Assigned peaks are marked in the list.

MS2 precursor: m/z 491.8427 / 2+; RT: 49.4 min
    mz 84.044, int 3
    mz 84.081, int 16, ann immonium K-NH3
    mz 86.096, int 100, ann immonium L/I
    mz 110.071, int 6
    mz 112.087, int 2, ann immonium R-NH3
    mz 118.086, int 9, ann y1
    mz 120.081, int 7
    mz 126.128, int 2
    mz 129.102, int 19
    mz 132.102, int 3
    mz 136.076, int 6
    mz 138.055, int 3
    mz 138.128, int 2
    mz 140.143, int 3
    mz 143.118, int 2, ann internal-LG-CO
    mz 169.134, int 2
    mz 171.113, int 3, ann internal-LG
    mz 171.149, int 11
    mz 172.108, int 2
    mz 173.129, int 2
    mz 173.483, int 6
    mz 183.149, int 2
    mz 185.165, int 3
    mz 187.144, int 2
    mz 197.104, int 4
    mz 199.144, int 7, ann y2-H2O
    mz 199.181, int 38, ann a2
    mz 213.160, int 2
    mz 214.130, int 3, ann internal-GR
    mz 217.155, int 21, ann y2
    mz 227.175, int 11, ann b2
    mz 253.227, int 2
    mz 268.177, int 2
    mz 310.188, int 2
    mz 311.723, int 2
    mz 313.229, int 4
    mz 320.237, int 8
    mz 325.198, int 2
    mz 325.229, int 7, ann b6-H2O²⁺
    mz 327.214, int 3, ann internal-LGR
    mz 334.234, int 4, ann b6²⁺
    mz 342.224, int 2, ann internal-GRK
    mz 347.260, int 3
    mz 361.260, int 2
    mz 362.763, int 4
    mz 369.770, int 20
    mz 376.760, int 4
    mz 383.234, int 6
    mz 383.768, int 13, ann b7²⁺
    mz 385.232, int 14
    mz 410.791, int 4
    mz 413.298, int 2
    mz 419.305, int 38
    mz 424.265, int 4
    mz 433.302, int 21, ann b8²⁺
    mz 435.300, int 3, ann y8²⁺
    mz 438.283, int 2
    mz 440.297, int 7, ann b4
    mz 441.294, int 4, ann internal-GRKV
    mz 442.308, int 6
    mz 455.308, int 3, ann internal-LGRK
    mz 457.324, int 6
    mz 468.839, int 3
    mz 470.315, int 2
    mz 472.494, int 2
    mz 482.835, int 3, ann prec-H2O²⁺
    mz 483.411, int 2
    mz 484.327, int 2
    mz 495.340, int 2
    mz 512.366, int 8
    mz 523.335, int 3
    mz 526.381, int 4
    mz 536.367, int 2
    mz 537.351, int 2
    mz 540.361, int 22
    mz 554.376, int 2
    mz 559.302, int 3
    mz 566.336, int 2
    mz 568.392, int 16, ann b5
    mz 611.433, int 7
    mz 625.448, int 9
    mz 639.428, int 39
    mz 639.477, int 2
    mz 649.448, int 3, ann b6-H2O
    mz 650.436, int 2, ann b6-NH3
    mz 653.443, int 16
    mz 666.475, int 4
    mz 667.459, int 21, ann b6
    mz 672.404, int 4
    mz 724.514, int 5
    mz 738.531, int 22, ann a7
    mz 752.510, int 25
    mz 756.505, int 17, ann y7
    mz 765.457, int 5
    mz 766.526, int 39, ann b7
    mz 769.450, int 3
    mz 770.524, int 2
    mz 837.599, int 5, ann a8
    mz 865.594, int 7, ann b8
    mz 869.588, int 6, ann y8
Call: LLGRKVVVV
Confidence in the match: near certain
Modifications: none
Molecular formula: C46H87N13O10
Calculated monoisotopic mass: 981.6699 Da
Mass error: +1.0 ppm
Intensity explained: 51%
Backbone bonds with an ion: 7 of 8
Protein match: Large ribosomal subunit protein uL13 (RPL13A, P40429)
Protein positions: 28-36
Taxon: Homo sapiens
Order not shown by the fragments: G3-R4

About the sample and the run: Source organism: Homo sapiens. The sample: run type: fraction series; strain: SK-N-MC expressing HLA-A*02:01; material: cells; health: Ewing sarcoma; treatment: interferon gamma; dose: 100 IU/mL; time: 24 h; extract: HLA class I peptides (bb7.2 immunoprecipitation); fraction: 9. The peptides were not produced by a protease digestion step. The fragmentation method was HCD, and the measurements were made on Orbitrap Fusion.